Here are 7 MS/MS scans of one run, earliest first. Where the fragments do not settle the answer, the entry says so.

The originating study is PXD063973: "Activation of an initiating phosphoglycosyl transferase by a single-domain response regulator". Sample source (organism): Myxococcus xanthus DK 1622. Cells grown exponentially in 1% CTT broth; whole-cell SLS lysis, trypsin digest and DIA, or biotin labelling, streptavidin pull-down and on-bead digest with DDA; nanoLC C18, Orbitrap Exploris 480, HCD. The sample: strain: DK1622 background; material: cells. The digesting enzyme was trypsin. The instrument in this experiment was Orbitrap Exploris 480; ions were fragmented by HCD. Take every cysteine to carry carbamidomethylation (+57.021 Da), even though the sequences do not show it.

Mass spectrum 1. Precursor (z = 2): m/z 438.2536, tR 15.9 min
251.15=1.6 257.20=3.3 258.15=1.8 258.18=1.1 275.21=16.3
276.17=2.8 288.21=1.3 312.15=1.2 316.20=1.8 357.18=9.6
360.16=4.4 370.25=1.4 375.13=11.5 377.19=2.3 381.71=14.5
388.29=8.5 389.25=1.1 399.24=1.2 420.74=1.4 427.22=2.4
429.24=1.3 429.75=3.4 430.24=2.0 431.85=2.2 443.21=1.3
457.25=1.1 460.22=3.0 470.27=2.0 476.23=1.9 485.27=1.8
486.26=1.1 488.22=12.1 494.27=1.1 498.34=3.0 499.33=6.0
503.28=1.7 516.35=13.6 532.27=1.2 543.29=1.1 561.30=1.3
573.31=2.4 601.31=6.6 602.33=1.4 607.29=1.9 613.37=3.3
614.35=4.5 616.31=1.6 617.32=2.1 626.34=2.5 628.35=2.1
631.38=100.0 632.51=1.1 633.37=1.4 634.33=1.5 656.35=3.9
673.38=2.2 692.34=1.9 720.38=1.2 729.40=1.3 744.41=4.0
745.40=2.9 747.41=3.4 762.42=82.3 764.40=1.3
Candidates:
  LMDQLKK [near certain]
Source protein: Uncharacterized protein (MXAN_7390, Q1CVS6) | Residues: 162-168 | Precursor neutral mass: 874.493 Da | Cleavage: one end was not made by the enzyme
Fragment ions: 275.21 y2 +KK, 388.29 y3 +L, 516.35 y4 +Q, 631.38 y5 +D, 316.20 y5^2, 762.42 y6 +M, 381.71 y6^2, 360.16 b3 +LMD, 488.22 b4 +Q, 729.40 b6 +LK, 257.20 y2-18, 258.18 y2-17, 498.34 y4-18, 499.33 y4-17, 613.37 y5-18, 614.35 y5-17, 744.41 y6-18, 745.40 y6-17, 460.22 a4, 429.75 parent-17^2, 357.18 int DQL, 370.25 int QLK, 375.13 int MDQ, 485.27 int DQLK

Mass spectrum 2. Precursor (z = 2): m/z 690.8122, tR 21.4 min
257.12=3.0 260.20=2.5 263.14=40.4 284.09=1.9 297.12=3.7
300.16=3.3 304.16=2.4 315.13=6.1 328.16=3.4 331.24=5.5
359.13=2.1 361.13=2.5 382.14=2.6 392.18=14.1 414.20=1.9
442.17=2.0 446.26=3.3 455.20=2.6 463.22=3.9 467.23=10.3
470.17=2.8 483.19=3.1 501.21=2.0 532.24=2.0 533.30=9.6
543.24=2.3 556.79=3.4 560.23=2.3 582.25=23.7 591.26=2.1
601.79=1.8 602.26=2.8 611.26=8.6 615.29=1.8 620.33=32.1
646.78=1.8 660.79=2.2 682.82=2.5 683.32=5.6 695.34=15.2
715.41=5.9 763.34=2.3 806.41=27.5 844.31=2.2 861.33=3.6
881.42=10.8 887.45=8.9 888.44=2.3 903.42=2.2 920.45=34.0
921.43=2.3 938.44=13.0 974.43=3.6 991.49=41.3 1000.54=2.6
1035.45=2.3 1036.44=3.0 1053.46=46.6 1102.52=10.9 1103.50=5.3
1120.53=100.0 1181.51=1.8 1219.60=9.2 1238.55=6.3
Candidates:
  AAGQN[+0.9840]GWIDYER [near certain]
Source protein: Delta-aminolevulinic acid dehydratase (hemB, Q1D4Z5) | Residues: 295-306 | Precursor neutral mass: 1379.610 Da
Fragment ions: 304.16 y2 +ER, 467.23 y3 +Y, 582.25 y4 +D, 695.34 y5 +I, 881.42 y6 +W, 938.44 y7 +G, 1053.46 y8 +N[+0.9840], 1181.51 y9 +Q, 591.26 y9^2, 1238.55 y10 +G, 328.16 b4, 1035.45 y8-18, 1036.44 y8-17, 611.26 y10-17^2, 646.78 y11-17^2, 483.19 b6-17, 257.12 int AGQ, 359.13 int N[+0.9840]GW, 392.18 int IDY

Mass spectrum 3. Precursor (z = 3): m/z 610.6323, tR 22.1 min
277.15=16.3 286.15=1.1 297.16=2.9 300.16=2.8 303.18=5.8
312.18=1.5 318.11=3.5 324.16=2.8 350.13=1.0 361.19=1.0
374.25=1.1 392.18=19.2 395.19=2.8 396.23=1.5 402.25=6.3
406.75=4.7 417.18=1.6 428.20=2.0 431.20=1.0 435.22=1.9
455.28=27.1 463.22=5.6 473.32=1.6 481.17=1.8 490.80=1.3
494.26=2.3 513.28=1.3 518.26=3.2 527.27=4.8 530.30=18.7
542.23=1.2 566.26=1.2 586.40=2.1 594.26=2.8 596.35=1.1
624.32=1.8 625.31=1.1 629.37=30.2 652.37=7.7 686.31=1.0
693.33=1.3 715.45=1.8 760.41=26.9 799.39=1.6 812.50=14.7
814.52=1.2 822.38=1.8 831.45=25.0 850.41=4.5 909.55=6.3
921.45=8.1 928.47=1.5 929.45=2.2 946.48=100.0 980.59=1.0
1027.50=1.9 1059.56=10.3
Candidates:
  LREDGDLLNYVN[+0.9840]DHR [long shot]
  LREDGDLLN[+0.9840]YVNDHR [long shot]
The peaks do not settle the modification site.
Precursor neutral mass: 1828.875 Da
Fragment ions, taking the likeliest candidate: 312.18 y2 +HR, 542.23 y4 +N[+0.9840]D, 286.15 b5^2, 686.31 b6 +D, 799.39 b7 +L, 693.33 b12-18^2

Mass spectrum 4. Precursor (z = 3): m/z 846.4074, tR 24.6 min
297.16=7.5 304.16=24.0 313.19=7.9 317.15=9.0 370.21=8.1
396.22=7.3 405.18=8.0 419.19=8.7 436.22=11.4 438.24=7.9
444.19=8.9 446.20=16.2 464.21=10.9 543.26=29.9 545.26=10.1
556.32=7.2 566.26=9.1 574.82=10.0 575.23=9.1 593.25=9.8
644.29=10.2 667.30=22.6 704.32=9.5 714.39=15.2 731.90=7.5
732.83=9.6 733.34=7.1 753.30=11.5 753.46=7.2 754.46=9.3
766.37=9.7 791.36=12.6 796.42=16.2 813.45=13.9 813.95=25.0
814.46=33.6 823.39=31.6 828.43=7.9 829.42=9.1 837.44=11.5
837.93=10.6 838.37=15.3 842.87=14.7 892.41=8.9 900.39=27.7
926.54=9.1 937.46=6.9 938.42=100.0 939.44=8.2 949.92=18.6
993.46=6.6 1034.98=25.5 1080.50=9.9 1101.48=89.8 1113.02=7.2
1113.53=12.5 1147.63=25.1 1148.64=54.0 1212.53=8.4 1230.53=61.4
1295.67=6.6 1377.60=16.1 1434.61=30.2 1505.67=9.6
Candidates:
  LAQGVGLVN[+0.9840]GYGPTESTTFTACHR [near certain]
Source protein: Non-ribosomal peptide synthetase/polyketide synthase (MXAN_3779, Q1D5W2) | Residues: 3968-3991 | Precursor neutral mass: 2536.200 Da
Fragment ions: 644.29 y5, 791.36 y6 +F, 892.41 y7 +T, 993.46 y8 +T, 1080.50 y9 +S, 704.32 y12^2 +PTE, 732.83 y13^2 +G, 842.87 y15^2 +GY, 900.39 y16^2 +N[+0.9840], 949.92 y17^2 +V, 1034.98 y19^2 +GL, 1113.02 y21^2 +GV, 313.19 b3 +LAQ, 370.21 b4 +G, 1113.53 y21^2 13C

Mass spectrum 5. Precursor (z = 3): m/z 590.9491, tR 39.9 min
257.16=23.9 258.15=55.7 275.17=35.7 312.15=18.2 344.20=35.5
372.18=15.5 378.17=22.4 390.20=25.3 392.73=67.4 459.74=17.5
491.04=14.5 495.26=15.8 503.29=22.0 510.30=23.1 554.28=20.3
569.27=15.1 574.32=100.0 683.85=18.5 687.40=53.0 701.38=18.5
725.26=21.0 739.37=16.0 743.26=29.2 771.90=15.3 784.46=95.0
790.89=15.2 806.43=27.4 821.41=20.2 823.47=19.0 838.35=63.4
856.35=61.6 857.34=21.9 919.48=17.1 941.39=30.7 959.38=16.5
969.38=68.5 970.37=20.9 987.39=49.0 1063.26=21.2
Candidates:
  EFEWELMPLALDQK + a sodium ion in place of a proton (+21.982 Da) (site open) [very likely]
Source protein: Oxidoreductase, aldo/keto reductase family (MXAN_7043, Q1CWR7) | Residues: 195-208 | Precursor neutral mass: 1769.825 Da
Fragment ions: 275.17 y2 +QK, 390.20 y3 +D, 503.29 y4 +L, 574.32 y5 +A, 687.40 y6 +L, 344.20 y6^2, 784.46 y7 +P, 392.73 y7^2, 821.41 y13^2, 743.26 b5, 856.35 b6 +L, 987.39 b7 +M, 257.16 y2-18, 258.15 y2-17, 372.18 y3-18, 725.26 b5-18, 838.35 b6-18, 969.38 b7-18, 510.30 int PLALD

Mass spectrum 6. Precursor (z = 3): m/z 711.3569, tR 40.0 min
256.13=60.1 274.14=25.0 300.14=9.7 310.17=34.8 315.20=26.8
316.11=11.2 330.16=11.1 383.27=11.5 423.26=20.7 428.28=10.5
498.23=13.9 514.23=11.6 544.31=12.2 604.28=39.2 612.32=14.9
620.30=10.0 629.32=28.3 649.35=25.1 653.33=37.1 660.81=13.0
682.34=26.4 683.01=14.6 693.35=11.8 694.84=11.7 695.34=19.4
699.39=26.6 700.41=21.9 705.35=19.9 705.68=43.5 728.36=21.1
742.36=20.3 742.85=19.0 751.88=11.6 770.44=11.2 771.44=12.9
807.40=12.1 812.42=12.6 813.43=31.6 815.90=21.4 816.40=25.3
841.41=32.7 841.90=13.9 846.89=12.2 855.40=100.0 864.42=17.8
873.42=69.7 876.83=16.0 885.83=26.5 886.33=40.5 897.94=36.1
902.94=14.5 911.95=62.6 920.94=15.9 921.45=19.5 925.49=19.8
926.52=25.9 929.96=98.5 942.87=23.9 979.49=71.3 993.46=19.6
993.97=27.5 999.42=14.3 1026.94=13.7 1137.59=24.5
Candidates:
  SSVLDTILQPDLYPELYK and a potassium ion in place of a proton (+37.956 Da), position not fixed by the fragments [very likely]
Source protein: Myo-inositol-1-phosphate synthase (MXAN_0452, Q1DF51) | Residues: 298-315 | Precursor neutral mass: 2131.049 Da
Fragment ions: 310.17 y2 +YK, 423.26 y3 +L, 649.35 y5 +PE, 812.42 y6 +Y, 925.49 y7 +L, 1137.59 y9 +PD, 873.42 y14^2, 929.96 y15^2 +L, 979.49 y16^2 +V, 653.33 y16^3, 682.34 y17^3 +S, 274.14 b3 +SSV, 864.42 y14-18^2, 921.45 y15-17^2, 256.13 b3-18, 705.35 parent-18^3, 705.68 parent-17^3

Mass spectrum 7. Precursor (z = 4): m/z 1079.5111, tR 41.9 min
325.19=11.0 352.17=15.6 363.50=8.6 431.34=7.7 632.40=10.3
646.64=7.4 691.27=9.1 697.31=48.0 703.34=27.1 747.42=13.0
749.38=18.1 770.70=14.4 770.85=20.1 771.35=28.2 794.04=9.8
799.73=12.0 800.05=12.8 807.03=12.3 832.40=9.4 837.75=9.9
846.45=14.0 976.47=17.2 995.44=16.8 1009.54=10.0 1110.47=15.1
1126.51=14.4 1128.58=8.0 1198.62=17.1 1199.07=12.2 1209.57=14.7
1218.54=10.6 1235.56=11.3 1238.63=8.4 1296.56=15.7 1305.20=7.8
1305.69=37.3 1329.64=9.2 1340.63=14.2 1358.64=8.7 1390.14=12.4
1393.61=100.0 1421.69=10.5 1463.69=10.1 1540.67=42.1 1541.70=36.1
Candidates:
  VATACLMTKPGGFSPDYSALSTASLM[+15.9949]VFPWDYEPSTGDAR at M+2 [toss-up]
  VATACLM[+15.9949]TKPGGFSPDYSALSTASLMVFPWDYEPSTGDAR at M+2 [long shot]
The peaks do not settle the modification site.
Precursor neutral mass: 4314.015 Da (M+2 peak)
Fragment ions, taking the likeliest candidate: 703.34 y7, 352.17 y7^2, 995.44 y9 +YE, 1110.47 y10 +D, 1296.56 y11 +W, 1393.61 y12 +P, 697.31 y12^2, 1540.67 y13 +F, 770.85 y13^2, 1340.63 y24^2, 1421.69 b14, 325.19 b4-18, 1199.07 b24-17^2, 691.27 int PWDYE, 771.35 y13^2 13C